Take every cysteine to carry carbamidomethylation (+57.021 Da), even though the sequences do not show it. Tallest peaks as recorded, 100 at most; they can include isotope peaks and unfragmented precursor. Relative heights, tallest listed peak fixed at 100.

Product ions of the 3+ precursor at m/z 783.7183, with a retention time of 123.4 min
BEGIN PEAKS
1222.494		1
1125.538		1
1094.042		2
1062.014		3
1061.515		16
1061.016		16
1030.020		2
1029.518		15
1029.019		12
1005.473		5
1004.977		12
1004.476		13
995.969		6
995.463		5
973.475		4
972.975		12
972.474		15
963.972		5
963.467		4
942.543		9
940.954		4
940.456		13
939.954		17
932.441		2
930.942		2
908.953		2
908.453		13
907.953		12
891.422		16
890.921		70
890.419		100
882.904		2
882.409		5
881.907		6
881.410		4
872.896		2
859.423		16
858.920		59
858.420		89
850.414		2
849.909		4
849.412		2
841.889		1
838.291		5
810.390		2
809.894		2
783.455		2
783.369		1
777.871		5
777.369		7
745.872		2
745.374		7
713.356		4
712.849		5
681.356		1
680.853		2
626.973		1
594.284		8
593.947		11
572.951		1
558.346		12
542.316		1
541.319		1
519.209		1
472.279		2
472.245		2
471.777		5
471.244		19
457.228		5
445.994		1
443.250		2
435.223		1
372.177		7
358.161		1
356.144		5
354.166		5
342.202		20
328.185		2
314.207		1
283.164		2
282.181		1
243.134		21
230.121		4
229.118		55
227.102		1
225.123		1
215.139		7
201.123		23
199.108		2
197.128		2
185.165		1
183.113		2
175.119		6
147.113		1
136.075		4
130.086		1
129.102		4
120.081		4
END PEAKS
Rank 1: VEIEVPEEYM[Oxidation]GDVIGDINRR
Chance of being right: 99%
Modified residues: oxidation on M10
Formula: C100H161N27O36S
Theoretical neutral mass: 2348.1318 Da
Neutral mass: 2348.133 Da
Matched peaks: 175.119 -> y(1) +R, 558.346 -> y(4) +INR, 942.543 -> y(8), 471.777 -> y(8)++, 712.849 -> y(12)++, 777.369 -> y(13)++ +E, 841.889 -> y(14)++ +E, 890.419 -> y(15)++ +P, 939.954 -> y(16)++ +V, 1004.476 -> y(17)++ +E, 1061.016 -> y(18)++ +I, 1125.538 -> y(19)++ +E, 229.118 -> b(2) +VE, 342.202 -> b(3) +I, 471.244 -> b(4) +E, 541.319 -> y(4)-NH3, 328.185 -> y(5)-H2O++, 680.853 -> y(12)-CH4SO++, 745.374 -> y(13)-CH4SO++, 809.894 -> y(14)-CH4SO++, 858.420 -> y(15)-CH4SO++, 881.410 -> y(15)-H2O++, 881.907 -> y(15)-NH3++, 907.953 -> y(16)-CH4SO++, 930.942 -> y(16)-H2O++, 972.474 -> y(17)-CH4SO++, 995.463 -> y(17)-H2O++, 1029.019 -> y(18)-CH4SO++, 201.123 -> a(2), 314.207 -> a(3), 443.250 -> a(4), 197.128 -> int(VP), 199.108 -> int(PE-CO), 215.139 -> int(EI-CO), 225.123 -> int(EI-H2O), 227.102 -> int(PE), 243.134 -> int(EI), 354.166 -> int(EIE-H2O), 356.144 -> int(PEE), 372.177 -> int(EIE), 519.209 -> int(PEEY), 136.075 -> Imm-Y, 230.121 -> b(2) isotope, 472.245 -> b(4) isotope, 472.279 -> y(8)++ isotope, 681.356 -> y(12)-CH4SO++ isotope, 713.356 -> y(12)++ isotope, 745.872 -> y(13)-CH4SO++ isotope, 777.871 -> y(13)++ isotope, 810.390 -> y(14)-CH4SO++ isotope, 858.920 -> y(15)-CH4SO++ isotope, 859.423 -> y(15)-CH4SO++ 2nd isotope, 882.409 -> y(15)-NH3++ isotope, 882.904 -> y(15)-NH3++ 2nd isotope, 890.921 -> y(15)++ isotope, 891.422 -> y(15)++ 2nd isotope, 908.453 -> y(16)-CH4SO++ isotope, 908.953 -> y(16)-CH4SO++ 2nd isotope, 940.456 -> y(16)++ isotope, 940.954 -> y(16)++ 2nd isotope, 972.975 -> y(17)-CH4SO++ isotope, 973.475 -> y(17)-CH4SO++ 2nd isotope, 995.969 -> y(17)-H2O++ isotope, 1004.977 -> y(17)++ isotope, 1005.473 -> y(17)++ 2nd isotope, 1029.518 -> y(18)-CH4SO++ isotope, 1030.020 -> y(18)-CH4SO++ 2nd isotope, 1061.515 -> y(18)++ isotope, 1062.014 -> y(18)++ 2nd isotope

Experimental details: Sampled organism(s): Nautilia sp. PV-1. Conditions of this sample: strain: PV-1; material: cells; genome: NZ_CP026530. The digestion used trypsin. Data were collected on Q Exactive HF.